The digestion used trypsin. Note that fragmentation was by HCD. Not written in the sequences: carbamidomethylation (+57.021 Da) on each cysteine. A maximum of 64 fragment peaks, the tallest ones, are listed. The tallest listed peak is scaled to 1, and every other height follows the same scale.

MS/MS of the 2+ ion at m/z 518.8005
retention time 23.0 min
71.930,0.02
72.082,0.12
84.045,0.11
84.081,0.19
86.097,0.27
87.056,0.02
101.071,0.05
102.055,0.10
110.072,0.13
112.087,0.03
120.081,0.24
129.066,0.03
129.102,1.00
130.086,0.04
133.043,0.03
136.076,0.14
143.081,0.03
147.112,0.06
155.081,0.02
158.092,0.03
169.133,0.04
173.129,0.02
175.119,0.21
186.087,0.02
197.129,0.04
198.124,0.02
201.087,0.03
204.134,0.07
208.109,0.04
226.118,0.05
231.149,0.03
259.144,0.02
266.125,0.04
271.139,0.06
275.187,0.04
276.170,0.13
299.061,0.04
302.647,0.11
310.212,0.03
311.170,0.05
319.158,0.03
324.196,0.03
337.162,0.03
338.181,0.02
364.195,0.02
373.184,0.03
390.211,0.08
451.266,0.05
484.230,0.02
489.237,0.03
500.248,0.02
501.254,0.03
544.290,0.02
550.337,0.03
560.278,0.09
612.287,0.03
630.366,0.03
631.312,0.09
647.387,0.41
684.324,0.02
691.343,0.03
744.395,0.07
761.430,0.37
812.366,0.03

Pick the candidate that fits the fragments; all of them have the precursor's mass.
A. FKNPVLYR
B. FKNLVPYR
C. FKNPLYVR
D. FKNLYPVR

Option: A; peptide: FKNPVLYR. Ion matches (b and y): 9 for A, 7 for B, 7 for C and 6 for D.

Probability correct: 99%
What each peak is: 72.082: imm(V) | 84.081: imm(K-NH3) | 86.097: imm(L/I) | 87.056: imm(N) | 112.087: imm(R-NH3) | 120.081: imm(F) | 136.076: imm(Y) | 158.092: y1-NH3 | 169.133: PV-CO internal | 175.119: y1 | 197.129: PV internal | 259.144: b2-NH3 | 276.170: b2 | 310.212: PVL internal | 311.170: NPV internal | 324.196: y5 2+ | 338.181: y2 | 373.184: b3-NH3 | 390.211: b3 | 451.266: y3 | 550.337: y4 | 630.366: y5-NH3 | 647.387: y5 | 761.430: y6
Probably mixed in: HQAFQAELAANAER/3 at m/z 519.26, with 266.125: b2 | 337.162: b3 | 484.230: b4 | 489.237: y4 | 560.278: y5 | 612.287: b5 | 631.312: y6 | 744.395: y7 | 812.366: b7